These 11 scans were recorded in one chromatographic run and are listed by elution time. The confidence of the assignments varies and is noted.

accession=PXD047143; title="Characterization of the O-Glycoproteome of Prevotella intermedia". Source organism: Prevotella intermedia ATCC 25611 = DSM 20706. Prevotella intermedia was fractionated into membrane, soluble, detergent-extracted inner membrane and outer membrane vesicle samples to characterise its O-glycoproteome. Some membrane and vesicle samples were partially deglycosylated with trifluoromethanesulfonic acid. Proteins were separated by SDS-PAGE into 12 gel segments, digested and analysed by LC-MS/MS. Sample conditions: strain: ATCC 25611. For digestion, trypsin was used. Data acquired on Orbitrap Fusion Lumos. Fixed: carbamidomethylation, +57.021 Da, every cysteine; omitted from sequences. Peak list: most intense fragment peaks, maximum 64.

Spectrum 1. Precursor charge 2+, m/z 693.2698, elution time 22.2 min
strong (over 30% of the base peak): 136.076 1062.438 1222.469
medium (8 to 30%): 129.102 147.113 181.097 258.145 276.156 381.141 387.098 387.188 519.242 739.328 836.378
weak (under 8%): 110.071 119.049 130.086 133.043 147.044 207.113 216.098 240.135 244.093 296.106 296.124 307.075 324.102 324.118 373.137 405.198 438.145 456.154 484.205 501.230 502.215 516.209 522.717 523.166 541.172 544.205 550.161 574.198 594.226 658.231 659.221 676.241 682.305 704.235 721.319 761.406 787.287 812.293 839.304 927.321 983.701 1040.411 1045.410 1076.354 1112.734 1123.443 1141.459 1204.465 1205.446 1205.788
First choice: YCN(-17.03)EPGYNEEK (low)
Fragment annotation: 147.113 y1 | 276.156 y2 | 405.198 y3 | 519.242 y4 | 682.305 y5 | 739.328 y6 | 836.378 y7 | 1062.438 y9 | 1222.469 y10 | 324.102 b2 | 550.161 b4 | 704.235 b6 | 129.102 y1-H2O | 130.086 y1-NH3 | 258.145 y2-H2O | 387.188 y3-H2O | 501.230 y4-H2O | 502.215 y4-NH3 | 721.319 y6-H2O | 1045.410 y9-NH3 | 522.717 y9-H2O 2+ | 1204.465 y10-H2O | 1205.446 y10-NH3 | 296.106 a2 | 676.241 a6 | 216.098 internal NE-CO | 244.093 internal NE | 324.118 internal N(-17.03)EP | 373.137 internal NEE | 381.141 internal N(-17.03)EPG | 387.098 internal CN(-17.03)E | 133.043 C(cam) immonium | 136.076 Y immonium

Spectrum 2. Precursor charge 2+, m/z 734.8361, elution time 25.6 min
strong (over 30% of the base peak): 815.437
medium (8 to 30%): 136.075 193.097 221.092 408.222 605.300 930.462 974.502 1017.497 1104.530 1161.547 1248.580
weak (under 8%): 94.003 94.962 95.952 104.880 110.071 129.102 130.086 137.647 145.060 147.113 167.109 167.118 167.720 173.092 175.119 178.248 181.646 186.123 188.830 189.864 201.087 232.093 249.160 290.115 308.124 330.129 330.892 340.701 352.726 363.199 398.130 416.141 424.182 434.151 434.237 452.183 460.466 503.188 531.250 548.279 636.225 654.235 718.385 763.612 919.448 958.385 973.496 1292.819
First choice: GYSGSSDPLGNASTR (high)
Fragment annotation: 175.119 y1 | 363.199 y3 | 434.237 y4 | 548.279 y5 | 605.300 y6 | 718.385 y7 | 815.437 y8 | 408.222 y8 2+ | 930.462 y9 | 1017.497 y10 | 1104.530 y11 | 1161.547 y12 | 1248.580 y13 | 221.092 b2 | 308.124 b3 | 654.235 b7 | 531.250 y5-NH3 | 290.115 b3-H2O | 636.225 b7-H2O | 193.097 a2 | 145.060 internal SG | 232.093 internal SGS | 136.075 Y immonium

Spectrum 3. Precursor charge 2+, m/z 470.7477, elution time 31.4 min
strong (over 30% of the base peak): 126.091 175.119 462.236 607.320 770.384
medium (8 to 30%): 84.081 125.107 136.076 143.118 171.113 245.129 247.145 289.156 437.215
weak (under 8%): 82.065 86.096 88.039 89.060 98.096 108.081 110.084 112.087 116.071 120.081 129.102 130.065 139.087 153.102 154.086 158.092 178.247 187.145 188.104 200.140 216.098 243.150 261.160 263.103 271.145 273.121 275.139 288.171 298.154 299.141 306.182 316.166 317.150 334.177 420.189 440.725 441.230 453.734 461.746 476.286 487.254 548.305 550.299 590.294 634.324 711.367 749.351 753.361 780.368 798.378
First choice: (+42.01)-KYGLFDR (fairly high)
Fragment annotation: 175.119 y1 | 437.215 y3 | 550.299 y4 | 607.320 y5 | 770.384 y6 | 171.113 b1 | 334.177 b2 | 158.092 y1-NH3 | 273.121 y2-NH3 | 420.189 y3-NH3 | 590.294 y5-NH3 | 753.361 y6-NH3 | 316.166 b2-H2O | 317.150 b2-NH3 | 487.254 b4-NH3 | 634.324 b5-NH3 | 749.351 b6-NH3 | 143.118 a1 | 306.182 a2 | 461.746 precursor-H2O 2+ | 462.236 precursor-NH3 2+ | 261.160 internal LF | 263.103 internal FD | 84.081 K-NH3 immonium | 86.096 L/I immonium | 88.039 D immonium | 112.087 R-NH3 immonium | 120.081 F immonium | 136.076 Y immonium

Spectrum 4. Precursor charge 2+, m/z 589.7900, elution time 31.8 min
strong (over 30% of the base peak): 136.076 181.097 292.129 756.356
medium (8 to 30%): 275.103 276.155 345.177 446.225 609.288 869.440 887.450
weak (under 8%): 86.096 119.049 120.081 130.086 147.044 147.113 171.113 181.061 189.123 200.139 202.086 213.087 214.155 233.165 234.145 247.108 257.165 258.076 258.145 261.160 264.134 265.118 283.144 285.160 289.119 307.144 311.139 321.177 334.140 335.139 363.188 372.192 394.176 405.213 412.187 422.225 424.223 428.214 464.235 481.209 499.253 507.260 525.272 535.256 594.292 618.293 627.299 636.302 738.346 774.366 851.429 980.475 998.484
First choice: YQIFYTST(+27.99)K (medium); alternatively YQIFYTSTK(+27.99) (very low)
Same sequence; the site is what is uncertain.
Fragment annotation for the first candidate: 147.113 y1 | 276.155 y2 | 363.188 y3 | 464.235 y4 | 627.299 y5 | 774.366 y6 | 887.450 y7 | 292.129 b2 | 405.213 b3 | 130.086 y1-NH3 | 258.145 y2-H2O | 345.177 y3-H2O | 446.225 y4-H2O | 609.288 y5-H2O | 756.356 y6-H2O | 869.440 y7-H2O | 998.484 y8-NH3 | 499.253 y8-H2O 2+ | 275.103 b2-NH3 | 535.256 b4-NH3 | 264.134 a2 | 233.165 internal IF-CO | 247.108 internal YT-H2O | 261.160 internal IF | 265.118 internal YT | 283.144 internal FY-CO | 311.139 internal FY | 394.176 internal FYT-H2O | 412.187 internal FYT | 424.223 internal IFY | 525.272 internal IFYT | 86.096 L/I immonium | 120.081 F immonium | 136.076 Y immonium

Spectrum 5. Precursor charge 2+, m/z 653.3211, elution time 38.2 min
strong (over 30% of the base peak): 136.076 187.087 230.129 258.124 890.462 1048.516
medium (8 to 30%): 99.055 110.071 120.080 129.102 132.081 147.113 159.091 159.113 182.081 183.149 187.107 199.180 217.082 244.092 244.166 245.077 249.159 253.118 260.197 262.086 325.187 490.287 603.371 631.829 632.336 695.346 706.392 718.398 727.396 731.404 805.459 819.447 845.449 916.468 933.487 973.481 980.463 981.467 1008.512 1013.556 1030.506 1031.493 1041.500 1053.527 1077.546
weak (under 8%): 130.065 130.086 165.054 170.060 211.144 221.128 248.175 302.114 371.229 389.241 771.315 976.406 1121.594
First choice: KGEEIAVYYAY (medium)
Fragment annotation: 182.081 y1 | 253.118 y2 | 727.396 b7 | 890.462 b8 | 1053.527 b9 | 136.076 Y immonium

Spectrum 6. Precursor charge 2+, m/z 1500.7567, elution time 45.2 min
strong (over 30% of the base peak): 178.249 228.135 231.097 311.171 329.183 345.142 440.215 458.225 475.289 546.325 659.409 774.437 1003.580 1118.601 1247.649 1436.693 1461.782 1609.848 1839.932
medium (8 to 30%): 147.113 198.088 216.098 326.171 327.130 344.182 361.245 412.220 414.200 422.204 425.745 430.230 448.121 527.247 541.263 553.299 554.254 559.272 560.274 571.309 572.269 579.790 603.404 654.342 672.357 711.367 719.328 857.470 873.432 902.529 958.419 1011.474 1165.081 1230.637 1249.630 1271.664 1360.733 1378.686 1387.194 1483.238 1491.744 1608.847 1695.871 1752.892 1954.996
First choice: INTEITGGSSSISGSFTIEDTKDLANTLK isolated at M+1 (high)
Fragment annotation: 147.113 y1 | 361.245 y3 | 475.289 y4 | 546.325 y5 | 659.409 y6 | 774.437 y7 | 902.529 y8 | 1003.580 y9 | 1118.601 y10 | 1247.649 y11 | 1360.733 y12 | 1461.782 y13 | 1608.847 y14 | 1695.871 y15 | 1839.932 y17 | 228.135 b2 | 329.183 b3 | 458.225 b4 | 571.309 b5 | 672.357 b6 | 873.432 b9 | 311.171 b3-H2O | 440.215 b4-H2O | 553.299 b5-H2O | 654.342 b6-H2O | 711.367 b7-H2O | 430.230 a4 | 1491.744 precursor-NH3 2+ | 198.088 internal NT-H2O | 216.098 internal NT | 231.097 internal TE | 326.171 internal TEI-H2O | 327.130 internal NTE-H2O | 344.182 internal TEI | 345.142 internal NTE | 414.200 internal DLAN | 1609.848 y14 isotope

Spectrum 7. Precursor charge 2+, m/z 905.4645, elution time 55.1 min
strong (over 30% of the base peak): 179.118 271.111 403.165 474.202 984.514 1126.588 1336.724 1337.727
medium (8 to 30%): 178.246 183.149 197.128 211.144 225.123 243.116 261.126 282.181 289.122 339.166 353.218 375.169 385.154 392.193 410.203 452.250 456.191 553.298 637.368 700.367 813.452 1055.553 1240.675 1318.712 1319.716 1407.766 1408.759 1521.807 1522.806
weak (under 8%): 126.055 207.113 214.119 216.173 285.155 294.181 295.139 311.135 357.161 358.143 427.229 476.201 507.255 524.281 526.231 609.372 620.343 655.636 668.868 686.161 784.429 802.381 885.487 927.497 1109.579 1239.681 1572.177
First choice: (+42.01)-M(+15.99)VNAPIAAGNLFTGTFK (fairly high)
Fragment annotation: 294.181 y2 | 452.250 y4 | 553.298 y5 | 700.367 y6 | 813.452 y7 | 927.497 y8 | 984.514 y9 | 1055.553 y10 | 1126.588 y11 | 1239.681 y12 | 620.343 y12 2+ | 1336.724 y13 | 668.868 y13 2+ | 1407.766 y14 | 1521.807 y15 | 289.122 b2 | 403.165 b3 | 474.202 b4 | 1318.712 y13-H2O | 225.123 b2-CH4SO | 271.111 b2-H2O | 339.166 b3-CH4SO | 385.154 b3-H2O | 410.203 b4-CH4SO | 456.191 b4-H2O | 507.255 b5-CH4SO | 261.126 a2 | 375.169 a3 | 183.149 internal PI-CO | 211.144 internal PI | 214.119 internal VN | 282.181 internal API | 285.155 internal VNA | 353.218 internal APIA | 524.281 internal PIAAGN | 1319.716 y13-H2O isotope | 1337.727 y13 isotope | 1408.759 y14 isotope | 1522.806 y15 isotope

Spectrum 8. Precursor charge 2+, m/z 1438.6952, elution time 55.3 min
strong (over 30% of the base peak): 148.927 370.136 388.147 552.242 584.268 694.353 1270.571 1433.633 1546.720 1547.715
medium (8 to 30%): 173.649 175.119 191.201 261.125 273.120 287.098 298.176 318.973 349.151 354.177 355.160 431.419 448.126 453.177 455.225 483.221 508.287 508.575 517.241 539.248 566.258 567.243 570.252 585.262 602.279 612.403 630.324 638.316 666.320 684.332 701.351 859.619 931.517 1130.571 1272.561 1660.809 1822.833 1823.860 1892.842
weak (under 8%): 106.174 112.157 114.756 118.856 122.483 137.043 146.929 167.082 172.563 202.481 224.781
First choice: N(+0.98)GNTITVPAGQYILYGQFEDGEYGIR (medium); alternatively NGN(+0.98)TITVPAGQYILYGQFEDGEYGIR (very low)
Same sequence; the site is what is uncertain.
Fragment annotation for the first candidate: 175.119 y1 | 508.287 y4 | 694.353 y6 | 1270.571 y11 | 1433.633 y12 | 1546.720 y13 | 287.098 b3 | 388.147 b4 | 602.279 b6 | 701.351 b7 | 370.136 b4-H2O | 483.221 b5-H2O | 584.268 b6-H2O | 273.120 internal GNT | 298.176 internal TVP | 349.151 internal GQY | 354.177 internal PAGQ | 517.241 internal PAGQY | 630.324 internal PAGQYI | 1547.715 y13 isotope

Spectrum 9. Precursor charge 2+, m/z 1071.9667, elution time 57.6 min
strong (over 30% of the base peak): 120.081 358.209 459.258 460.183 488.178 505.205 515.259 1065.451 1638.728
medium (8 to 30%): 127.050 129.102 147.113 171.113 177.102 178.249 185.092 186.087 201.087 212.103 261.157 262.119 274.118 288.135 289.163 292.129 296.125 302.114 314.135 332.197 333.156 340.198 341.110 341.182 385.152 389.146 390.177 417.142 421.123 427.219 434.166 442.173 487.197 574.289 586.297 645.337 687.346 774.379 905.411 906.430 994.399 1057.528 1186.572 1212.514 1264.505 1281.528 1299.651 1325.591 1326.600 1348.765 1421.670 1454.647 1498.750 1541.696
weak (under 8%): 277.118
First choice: N(+0.98)GFNAPSELFCMEWTPNK (medium); alternatively NGFN(+0.98)APSELFCMEWTPNK (very low)
Same sequence; the site is what is uncertain.
Fragment annotation for the first candidate: 147.113 y1 | 261.157 y2 | 358.209 y3 | 459.258 y4 | 645.337 y5 | 774.379 y6 | 905.411 y7 | 1065.451 y8 | 1212.514 y9 | 1325.591 y10 | 1454.647 y11 | 1638.728 y13 | 434.166 b4 | 505.205 b5 | 129.102 y1-H2O | 340.198 y3-H2O | 341.182 y3-NH3 | 302.114 b3-H2O | 417.142 b4-NH3 | 487.197 b5-H2O | 488.178 b5-NH3 | 292.129 a3 | 185.092 internal PS | 186.087 internal NA | 212.103 internal PN | 262.119 internal FN | 288.135 internal WT | 296.125 internal PSE-H2O | 314.135 internal PSE | 333.156 internal FNA | 390.177 internal GFNA | 421.123 internal CME | 427.219 internal PSEL | 574.289 internal PSELF | 120.081 F immonium | 1326.600 y10 isotope

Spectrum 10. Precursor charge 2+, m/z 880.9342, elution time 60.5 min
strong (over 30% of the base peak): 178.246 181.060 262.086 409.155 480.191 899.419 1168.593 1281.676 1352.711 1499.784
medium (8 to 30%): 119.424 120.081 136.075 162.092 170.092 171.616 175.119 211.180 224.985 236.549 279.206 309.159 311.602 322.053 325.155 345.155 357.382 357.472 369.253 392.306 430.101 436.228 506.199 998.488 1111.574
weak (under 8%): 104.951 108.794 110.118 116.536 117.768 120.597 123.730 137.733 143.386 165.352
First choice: NM(+15.99)FALGLVCW(+3.99)LFNR (fairly high)
Fragment annotation: 175.119 y1 | 436.228 y3 | 899.419 y6 | 998.488 y7 | 1111.574 y8 | 1168.593 y9 | 1281.676 y10 | 1352.711 y11 | 1499.784 y12 | 262.086 b2 | 409.155 b3 | 480.191 b4 | 345.155 b3-CH4SO | 120.081 F immonium

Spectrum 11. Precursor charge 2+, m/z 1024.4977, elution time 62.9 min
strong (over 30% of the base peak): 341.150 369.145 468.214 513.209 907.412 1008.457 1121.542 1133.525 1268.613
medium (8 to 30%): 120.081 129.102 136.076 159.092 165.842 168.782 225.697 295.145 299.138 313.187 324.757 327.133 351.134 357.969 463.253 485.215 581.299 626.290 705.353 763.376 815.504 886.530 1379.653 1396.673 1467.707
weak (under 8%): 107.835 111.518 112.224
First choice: (+42.01)-YYVLAQFLTSDNQTTNK (medium)
Fragment annotation: 463.253 y4 | 705.353 y6 | 907.412 y8 | 1008.457 y9 | 1121.542 y10 | 1268.613 y11 | 1396.673 y12 | 1467.707 y13 | 369.145 b2 | 468.214 b3 | 581.299 b4 | 129.102 y1-H2O | 626.290 y11-NH3 2+ | 1379.653 y12-NH3 | 351.134 b2-H2O | 341.150 a2 | 313.187 internal LAQ | 120.081 F immonium | 136.076 Y immonium